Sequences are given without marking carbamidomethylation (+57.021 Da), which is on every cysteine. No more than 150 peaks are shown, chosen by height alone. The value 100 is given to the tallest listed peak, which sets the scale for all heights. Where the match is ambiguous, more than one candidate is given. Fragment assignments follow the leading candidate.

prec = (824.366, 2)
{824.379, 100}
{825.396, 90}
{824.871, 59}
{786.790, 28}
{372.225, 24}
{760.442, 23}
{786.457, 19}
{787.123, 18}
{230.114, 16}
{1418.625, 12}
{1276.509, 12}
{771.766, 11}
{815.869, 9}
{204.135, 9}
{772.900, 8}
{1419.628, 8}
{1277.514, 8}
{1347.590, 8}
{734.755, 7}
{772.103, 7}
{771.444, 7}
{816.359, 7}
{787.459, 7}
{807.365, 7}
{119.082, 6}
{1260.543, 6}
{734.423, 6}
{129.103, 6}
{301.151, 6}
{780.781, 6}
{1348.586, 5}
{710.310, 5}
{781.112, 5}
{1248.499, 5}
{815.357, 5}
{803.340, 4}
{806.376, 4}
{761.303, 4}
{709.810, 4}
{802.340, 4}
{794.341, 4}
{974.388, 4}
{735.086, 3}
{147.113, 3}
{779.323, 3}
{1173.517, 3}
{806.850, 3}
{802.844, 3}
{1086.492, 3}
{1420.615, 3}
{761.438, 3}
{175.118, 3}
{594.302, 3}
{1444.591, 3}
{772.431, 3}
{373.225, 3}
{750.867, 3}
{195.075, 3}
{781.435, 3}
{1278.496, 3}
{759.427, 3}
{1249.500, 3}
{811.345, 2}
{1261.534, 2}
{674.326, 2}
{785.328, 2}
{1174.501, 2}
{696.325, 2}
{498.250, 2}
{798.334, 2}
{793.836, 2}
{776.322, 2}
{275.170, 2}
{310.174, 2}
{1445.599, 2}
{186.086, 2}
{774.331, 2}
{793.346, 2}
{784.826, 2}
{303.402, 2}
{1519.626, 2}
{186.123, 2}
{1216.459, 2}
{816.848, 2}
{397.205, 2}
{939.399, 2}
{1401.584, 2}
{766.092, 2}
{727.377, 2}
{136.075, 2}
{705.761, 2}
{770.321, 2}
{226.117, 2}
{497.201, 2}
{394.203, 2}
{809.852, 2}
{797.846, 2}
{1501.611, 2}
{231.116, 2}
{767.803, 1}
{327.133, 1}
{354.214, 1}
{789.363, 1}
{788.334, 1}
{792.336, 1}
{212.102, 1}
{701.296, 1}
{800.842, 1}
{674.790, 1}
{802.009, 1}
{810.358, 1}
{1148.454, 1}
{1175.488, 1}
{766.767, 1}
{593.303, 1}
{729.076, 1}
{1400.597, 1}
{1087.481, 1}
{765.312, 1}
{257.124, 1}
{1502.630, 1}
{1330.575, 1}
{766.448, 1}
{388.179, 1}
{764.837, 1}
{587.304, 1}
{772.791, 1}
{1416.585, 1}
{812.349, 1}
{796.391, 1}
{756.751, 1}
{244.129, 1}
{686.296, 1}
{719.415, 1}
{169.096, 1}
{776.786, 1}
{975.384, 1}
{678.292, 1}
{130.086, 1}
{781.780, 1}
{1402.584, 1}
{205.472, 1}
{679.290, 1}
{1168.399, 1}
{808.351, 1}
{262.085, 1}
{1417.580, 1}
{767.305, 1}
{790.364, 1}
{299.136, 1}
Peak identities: 129.10 = y1-H2O+, 130.09 = y1-NH3+, 147.11 = y1+, 186.12 = y2-H2O+, 204.14 = y2+, 212.10 = b2-H2O+, 226.12 = internal PAG, 230.11 = b2+, 231.12 = b2+ iso1, 275.17 = y3+, 301.15 = b3+, 354.21 = y4-H2O+, 372.23 = y4+, 373.23 = y4+ iso1, 388.18 = b4+, 587.30 = y6+, 701.30 = y14-NH3++, 709.81 = y14++, 710.31 = y14++ iso1, 764.84 = y15-H2O++, 793.35 = y8-H2O+, 794.34 = y8-NH3+, 811.35 = y8+, 812.35 = y8+ iso1, 815.36 = parent-H2O++, 939.40 = y9+, 974.39 = b9+, 975.38 = b9+ iso1, 1086.49 = y10+, 1148.45 = b11+, 1173.52 = y11+, 1260.54 = y12+, 1276.51 = b12+, 1277.51 = b12+ iso1, 1330.58 = y13-NH3+, 1347.59 = y13+, 1348.59 = y13+ iso1, 1400.60 = y14-H2O+, 1401.58 = y14-NH3+, 1402.58 = y14-NH3+ iso1, 1418.63 = y14+, 1419.63 = y14+ iso1, 1444.59 = b14+, 1445.60 = b14+ iso1, 1501.61 = b15+
Top candidate: TQASSSFQDSSQPAGK plus a sodium ion in place of a proton (+21.982 Da), site not determined (0.90)
Organism: Homo sapiens

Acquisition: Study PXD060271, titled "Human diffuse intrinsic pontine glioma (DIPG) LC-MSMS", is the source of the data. The biological source of the sample is Homo sapiens. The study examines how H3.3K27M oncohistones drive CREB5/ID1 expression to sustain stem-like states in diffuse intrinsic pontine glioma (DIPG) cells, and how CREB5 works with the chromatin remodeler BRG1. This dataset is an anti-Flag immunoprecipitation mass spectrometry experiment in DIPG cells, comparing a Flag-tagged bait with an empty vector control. Digestion protease: trypsin. MS2 spectra: HCD, acquired on Q Exactive HF.